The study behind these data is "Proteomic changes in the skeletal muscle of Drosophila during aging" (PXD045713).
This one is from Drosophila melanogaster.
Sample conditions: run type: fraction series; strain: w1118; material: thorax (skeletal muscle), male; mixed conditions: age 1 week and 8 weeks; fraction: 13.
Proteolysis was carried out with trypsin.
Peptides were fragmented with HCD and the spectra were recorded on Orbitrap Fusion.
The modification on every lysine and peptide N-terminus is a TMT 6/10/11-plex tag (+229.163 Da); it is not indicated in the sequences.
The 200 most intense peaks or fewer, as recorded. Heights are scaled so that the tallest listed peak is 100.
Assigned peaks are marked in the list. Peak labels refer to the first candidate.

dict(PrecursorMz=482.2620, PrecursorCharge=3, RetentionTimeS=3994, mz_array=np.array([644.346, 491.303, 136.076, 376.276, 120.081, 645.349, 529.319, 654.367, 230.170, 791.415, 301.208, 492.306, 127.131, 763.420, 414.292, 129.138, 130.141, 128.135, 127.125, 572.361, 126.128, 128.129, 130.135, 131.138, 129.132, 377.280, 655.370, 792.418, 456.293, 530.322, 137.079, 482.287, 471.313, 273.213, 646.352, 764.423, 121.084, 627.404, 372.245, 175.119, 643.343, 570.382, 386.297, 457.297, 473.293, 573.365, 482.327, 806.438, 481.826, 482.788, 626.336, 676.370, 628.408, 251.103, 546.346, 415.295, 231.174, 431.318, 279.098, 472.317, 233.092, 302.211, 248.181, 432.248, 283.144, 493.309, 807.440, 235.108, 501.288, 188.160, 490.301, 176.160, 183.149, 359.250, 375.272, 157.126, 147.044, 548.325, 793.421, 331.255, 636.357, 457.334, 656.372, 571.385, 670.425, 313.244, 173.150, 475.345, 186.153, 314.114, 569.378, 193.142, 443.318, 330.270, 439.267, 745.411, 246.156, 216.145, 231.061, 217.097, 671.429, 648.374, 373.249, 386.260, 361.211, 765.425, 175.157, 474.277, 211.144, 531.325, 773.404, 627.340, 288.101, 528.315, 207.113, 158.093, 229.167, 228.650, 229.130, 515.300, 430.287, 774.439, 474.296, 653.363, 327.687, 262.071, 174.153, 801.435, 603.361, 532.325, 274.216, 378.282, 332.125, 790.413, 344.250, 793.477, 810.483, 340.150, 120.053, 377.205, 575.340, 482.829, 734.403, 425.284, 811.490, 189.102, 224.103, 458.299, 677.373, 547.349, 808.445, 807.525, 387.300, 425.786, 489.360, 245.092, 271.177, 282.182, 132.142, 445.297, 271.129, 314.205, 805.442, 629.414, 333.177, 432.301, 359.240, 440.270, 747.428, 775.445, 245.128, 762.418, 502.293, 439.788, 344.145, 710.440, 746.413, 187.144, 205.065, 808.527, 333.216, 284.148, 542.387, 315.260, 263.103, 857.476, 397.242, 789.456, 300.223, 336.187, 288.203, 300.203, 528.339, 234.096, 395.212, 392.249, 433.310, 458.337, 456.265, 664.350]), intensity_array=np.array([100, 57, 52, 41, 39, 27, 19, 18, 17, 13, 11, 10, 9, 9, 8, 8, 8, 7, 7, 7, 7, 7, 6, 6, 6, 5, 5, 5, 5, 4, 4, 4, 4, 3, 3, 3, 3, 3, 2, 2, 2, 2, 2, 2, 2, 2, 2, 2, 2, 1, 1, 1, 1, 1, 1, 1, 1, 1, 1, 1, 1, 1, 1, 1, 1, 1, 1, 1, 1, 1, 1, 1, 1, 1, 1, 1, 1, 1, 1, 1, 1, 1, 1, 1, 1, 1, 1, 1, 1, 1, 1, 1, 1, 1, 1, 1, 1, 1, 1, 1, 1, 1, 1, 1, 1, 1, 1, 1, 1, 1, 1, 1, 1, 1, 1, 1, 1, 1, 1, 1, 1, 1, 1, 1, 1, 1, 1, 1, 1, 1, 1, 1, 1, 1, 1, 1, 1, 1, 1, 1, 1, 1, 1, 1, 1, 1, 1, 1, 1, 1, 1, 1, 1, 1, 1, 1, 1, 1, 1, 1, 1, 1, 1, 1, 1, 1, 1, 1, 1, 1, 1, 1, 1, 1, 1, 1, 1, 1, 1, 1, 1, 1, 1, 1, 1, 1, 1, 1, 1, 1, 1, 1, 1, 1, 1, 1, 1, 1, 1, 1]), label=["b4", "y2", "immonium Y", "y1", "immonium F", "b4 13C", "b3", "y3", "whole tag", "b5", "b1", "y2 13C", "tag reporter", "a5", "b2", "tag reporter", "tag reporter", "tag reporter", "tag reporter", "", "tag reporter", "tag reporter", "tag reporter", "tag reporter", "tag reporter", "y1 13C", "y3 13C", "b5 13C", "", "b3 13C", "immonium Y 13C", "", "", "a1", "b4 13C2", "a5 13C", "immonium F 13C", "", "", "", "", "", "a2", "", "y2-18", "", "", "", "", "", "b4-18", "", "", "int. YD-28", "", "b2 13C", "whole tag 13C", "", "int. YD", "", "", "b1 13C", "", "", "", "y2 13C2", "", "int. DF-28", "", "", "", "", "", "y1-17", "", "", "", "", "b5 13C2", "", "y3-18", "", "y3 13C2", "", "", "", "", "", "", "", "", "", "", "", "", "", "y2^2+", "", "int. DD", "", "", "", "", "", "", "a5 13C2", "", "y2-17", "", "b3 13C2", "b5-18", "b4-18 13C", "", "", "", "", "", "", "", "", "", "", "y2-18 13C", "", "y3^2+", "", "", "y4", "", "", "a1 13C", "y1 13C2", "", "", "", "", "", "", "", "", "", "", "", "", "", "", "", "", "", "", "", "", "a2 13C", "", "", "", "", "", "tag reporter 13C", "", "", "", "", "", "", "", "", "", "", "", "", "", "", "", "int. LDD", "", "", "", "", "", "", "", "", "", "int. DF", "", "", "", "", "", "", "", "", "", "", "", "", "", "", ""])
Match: ALDDFYDK
Match probability: 0.99
Elemental formula: C61[13C]8H103N11[15N]2O20
Monoisotopic mass: 1443.7651 Da
Explained intensity: 86%
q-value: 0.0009
Species: Drosophila melanogaster
Observed mass: 1443.764 Da